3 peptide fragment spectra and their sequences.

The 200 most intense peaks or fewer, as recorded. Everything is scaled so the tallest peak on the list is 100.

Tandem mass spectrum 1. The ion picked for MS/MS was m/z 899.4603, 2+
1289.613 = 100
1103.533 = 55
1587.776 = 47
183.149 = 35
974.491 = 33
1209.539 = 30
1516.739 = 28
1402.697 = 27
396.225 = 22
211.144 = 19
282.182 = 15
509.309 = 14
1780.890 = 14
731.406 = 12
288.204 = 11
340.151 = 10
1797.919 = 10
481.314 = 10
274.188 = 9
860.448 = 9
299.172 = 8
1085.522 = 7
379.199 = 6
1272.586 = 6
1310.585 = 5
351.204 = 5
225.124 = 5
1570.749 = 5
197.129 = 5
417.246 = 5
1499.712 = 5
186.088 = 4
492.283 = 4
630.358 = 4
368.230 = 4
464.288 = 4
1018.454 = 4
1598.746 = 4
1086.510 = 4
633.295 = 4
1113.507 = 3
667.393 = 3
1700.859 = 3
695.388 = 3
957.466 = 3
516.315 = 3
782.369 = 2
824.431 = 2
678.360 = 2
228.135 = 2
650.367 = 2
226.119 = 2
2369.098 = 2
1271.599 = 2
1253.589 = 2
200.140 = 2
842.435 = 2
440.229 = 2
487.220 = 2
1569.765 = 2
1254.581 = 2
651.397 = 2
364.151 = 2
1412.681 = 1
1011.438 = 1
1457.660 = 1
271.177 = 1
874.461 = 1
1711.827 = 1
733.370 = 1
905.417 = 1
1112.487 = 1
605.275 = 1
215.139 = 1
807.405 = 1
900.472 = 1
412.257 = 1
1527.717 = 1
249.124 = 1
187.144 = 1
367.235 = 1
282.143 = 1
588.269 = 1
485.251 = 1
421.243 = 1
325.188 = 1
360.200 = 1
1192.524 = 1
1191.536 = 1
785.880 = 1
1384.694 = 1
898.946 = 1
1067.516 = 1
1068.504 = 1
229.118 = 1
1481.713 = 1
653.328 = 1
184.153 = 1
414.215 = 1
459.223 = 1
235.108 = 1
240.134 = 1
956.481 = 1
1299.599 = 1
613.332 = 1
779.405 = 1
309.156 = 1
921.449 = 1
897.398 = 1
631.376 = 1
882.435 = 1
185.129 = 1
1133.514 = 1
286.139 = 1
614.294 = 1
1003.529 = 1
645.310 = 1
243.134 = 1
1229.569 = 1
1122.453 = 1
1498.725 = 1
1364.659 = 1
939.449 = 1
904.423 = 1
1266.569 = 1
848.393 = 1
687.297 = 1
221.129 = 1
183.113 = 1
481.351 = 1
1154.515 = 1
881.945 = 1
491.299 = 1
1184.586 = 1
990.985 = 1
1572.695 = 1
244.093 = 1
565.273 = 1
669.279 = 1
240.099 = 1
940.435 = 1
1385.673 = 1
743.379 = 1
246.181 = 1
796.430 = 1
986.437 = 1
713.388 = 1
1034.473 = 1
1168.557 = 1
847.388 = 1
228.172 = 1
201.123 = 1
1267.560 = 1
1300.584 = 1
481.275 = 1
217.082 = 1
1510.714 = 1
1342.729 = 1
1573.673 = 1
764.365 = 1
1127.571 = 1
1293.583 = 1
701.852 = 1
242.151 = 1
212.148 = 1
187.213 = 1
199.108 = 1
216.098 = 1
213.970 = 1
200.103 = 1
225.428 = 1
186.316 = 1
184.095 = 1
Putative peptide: PIANLWENETNVELR 99%
Cleavages seen: 13 of 14
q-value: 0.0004
Annotation:
288.20,y2+
417.25,y3+
516.32,y4+
630.36,y5+
731.41,y6+
860.45,y7+
974.49,y8+
1103.53,y9+
1289.61,y10+
645.31,y10++
1402.70,y11+
701.85,y11++
1516.74,y12+
1587.78,y13+
1700.86,y14+
211.14,b2+
282.18,b3+
396.23,b4+
509.31,b5+
695.39,b6+
824.43,b7+
1067.52,b9+
1168.56,b10+
1510.71,b13+
271.18,y2-NH3+
613.33,y5-NH3+
713.39,y6-H2O+
842.44,y7-H2O+
956.48,y8-H2O+
957.47,y8-NH3+
1085.52,y9-H2O+
1086.51,y9-NH3+
1271.60,y10-H2O+
1272.59,y10-NH3+
1384.69,y11-H2O+
1385.67,y11-NH3+
1498.73,y12-H2O+
1499.71,y12-NH3+
1569.77,y13-H2O+
1570.75,y13-NH3+
785.88,y13-NH3++
379.20,b4-NH3+
491.30,b5-H2O+
492.28,b5-NH3+
678.36,b6-NH3+
807.41,b7-NH3+
921.45,b8-NH3+
1364.66,b12-NH3+
183.15,a2+
368.23,a4+
481.31,a5+
667.39,a6+
1797.92,p+
185.13,IA internal
186.09,AN internal
200.14,NL-CO internal
201.12,VE-CO internal
215.14,EL-CO internal
216.10,TN internal
225.12,EL-H2O internal
228.14,NL internal
229.12,VE internal
243.13,EL internal
244.09,EN internal
299.17,IAN internal
412.26,IANL internal
414.22,NLW internal
485.25,ANLW internal
184.15,a2+ iso1
212.15,b2+ iso1

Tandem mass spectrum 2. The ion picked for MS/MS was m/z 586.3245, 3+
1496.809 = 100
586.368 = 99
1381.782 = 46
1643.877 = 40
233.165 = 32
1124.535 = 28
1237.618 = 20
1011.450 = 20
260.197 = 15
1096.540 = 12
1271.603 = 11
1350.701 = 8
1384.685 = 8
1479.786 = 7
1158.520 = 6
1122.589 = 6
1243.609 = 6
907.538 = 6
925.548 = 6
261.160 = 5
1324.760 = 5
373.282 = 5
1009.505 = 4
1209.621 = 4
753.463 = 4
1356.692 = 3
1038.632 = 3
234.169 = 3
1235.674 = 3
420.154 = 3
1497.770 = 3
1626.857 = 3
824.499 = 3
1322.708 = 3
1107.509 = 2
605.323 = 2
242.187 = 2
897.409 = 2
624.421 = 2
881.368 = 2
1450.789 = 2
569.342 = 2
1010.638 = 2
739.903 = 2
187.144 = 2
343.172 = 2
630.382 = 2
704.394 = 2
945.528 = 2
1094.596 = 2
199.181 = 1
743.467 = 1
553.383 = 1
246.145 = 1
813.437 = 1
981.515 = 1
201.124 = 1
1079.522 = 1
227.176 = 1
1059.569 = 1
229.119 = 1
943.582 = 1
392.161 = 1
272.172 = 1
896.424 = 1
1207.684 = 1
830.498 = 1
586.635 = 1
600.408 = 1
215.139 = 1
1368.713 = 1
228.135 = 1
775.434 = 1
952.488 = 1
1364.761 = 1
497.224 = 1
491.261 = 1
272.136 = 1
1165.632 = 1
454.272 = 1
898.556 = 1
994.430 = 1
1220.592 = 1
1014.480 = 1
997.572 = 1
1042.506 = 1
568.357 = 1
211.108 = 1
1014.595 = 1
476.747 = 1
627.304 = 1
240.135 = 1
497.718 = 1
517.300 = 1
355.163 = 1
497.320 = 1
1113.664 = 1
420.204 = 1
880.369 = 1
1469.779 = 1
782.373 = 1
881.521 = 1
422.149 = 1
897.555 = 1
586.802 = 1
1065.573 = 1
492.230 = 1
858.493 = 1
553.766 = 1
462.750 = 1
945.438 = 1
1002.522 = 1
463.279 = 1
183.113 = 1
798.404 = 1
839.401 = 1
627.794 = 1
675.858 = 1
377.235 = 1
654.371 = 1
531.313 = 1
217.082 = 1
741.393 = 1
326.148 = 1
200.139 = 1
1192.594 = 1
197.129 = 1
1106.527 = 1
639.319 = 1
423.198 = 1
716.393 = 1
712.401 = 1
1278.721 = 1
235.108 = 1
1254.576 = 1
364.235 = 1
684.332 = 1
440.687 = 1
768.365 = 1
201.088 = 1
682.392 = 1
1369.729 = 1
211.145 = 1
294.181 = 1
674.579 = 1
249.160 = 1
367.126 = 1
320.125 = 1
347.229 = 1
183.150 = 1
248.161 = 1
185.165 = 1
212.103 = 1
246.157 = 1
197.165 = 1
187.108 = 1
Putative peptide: LFN(deam)GPNVREENIILK 95%
Cleavages seen: 11 of 14
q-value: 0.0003
Annotation:
260.20,y2+
373.28,y3+
187.14,y3++
600.41,y5+
858.49,y7+
1014.60,y8+
1113.66,y9+
1324.76,y11+
1381.78,y12+
1496.81,y13+
1643.88,y14+
261.16,b2+
1271.60,b11+
1384.69,b12+
1497.77,b13+
242.19,y2-H2O+
997.57,y8-NH3+
654.37,y11-NH3++
1364.76,y12-NH3+
682.39,y12-H2O++
739.90,y13-H2O++
1626.86,y14-NH3+
813.44,y14-H2O++
1254.58,b11-NH3+
627.30,b11-H2O++
627.79,b11-NH3++
684.33,b12-NH3++
233.17,a2+
1243.61,a11+
1356.69,a12+
1469.78,a13+
199.18,II-CO internal
200.14,NI-CO internal
212.10,PN internal
227.18,II internal
228.14,NI internal
320.13,FN(deam)G internal
234.17,a2+ iso1

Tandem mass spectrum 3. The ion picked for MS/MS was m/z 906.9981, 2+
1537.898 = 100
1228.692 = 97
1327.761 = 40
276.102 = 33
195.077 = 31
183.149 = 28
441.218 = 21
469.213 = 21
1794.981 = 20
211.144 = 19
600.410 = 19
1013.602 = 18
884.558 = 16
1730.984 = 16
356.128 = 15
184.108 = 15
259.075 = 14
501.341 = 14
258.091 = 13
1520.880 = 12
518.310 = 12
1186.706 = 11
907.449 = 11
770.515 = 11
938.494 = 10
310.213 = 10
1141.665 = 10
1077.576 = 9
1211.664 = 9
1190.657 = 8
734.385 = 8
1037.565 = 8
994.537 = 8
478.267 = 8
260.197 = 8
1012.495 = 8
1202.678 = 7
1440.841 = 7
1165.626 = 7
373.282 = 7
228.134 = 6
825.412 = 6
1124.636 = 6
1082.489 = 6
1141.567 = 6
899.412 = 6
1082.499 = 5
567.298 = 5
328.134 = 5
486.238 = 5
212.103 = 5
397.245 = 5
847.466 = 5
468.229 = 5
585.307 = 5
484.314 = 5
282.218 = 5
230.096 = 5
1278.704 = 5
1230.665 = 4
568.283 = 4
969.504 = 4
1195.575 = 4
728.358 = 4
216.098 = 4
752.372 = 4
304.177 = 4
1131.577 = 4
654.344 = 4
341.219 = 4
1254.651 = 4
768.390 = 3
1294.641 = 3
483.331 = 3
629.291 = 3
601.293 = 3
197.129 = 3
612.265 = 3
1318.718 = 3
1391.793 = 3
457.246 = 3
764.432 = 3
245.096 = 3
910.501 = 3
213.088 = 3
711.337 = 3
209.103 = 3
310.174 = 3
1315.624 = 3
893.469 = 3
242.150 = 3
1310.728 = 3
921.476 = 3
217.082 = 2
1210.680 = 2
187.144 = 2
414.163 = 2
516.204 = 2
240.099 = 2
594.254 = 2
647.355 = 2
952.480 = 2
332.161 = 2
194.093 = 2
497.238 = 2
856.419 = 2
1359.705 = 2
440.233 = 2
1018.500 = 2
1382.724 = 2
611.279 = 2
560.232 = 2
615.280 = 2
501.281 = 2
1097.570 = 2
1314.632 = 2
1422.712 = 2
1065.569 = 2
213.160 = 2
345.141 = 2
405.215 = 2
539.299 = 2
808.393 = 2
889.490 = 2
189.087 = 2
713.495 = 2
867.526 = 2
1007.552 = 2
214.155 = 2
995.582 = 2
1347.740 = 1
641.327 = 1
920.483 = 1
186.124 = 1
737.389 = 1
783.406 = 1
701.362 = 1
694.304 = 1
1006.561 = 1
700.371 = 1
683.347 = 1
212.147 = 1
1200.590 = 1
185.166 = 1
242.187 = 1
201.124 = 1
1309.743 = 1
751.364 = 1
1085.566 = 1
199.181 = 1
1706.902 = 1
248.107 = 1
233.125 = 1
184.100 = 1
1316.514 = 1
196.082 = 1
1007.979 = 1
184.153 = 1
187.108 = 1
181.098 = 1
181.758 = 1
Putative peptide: QM(ox)PLVSQENGIVQLLK 99%
Cleavages seen: 13 of 15
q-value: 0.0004
Annotation:
260.20,y2+
373.28,y3+
501.34,y4+
600.41,y5+
713.50,y6+
770.52,y7+
884.56,y8+
1013.60,y9+
1141.67,y10+
1228.69,y11+
1327.76,y12+
1440.84,y13+
1537.90,y14+
276.10,b2+
486.24,b4+
585.31,b5+
242.19,y2-H2O+
483.33,y4-H2O+
484.31,y4-NH3+
867.53,y8-NH3+
995.58,y9-H2O+
1124.64,y10-NH3+
1210.68,y11-H2O+
1211.66,y11-NH3+
1309.74,y12-H2O+
1310.73,y12-NH3+
1520.88,y14-NH3+
212.10,b2-CH4SO+
258.09,b2-H2O+
259.08,b2-NH3+
356.13,b3-NH3+
468.23,b4-H2O+
469.21,b4-NH3+
567.30,b5-H2O+
568.28,b5-NH3+
1082.49,b10-H2O+
1195.58,b11-H2O+
1294.64,b12-H2O+
1422.71,b13-H2O+
248.11,a2+
183.15,PL-CO internal
185.17,LV-CO internal
187.11,VS internal
211.14,PL internal
213.16,LV internal
214.16,QL-CO internal
216.10,SQ internal
228.13,VQ internal
242.15,QL internal
245.10,M(ox)P internal
310.21,PLV internal
341.22,IVQ internal
345.14,SQE internal
397.25,PLVS internal
457.25,M(ox)PLV internal
654.34,PLVSQE internal
184.15,PL-CO internal iso1
212.15,PL internal iso1

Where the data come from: The material is from Saccharomyces cerevisiae. Protein cleavage by trypsin. Note that the instrument was Orbitrap Fusion Lumos. Fragments with a clear isotope pattern were recalculated as singly charged ions.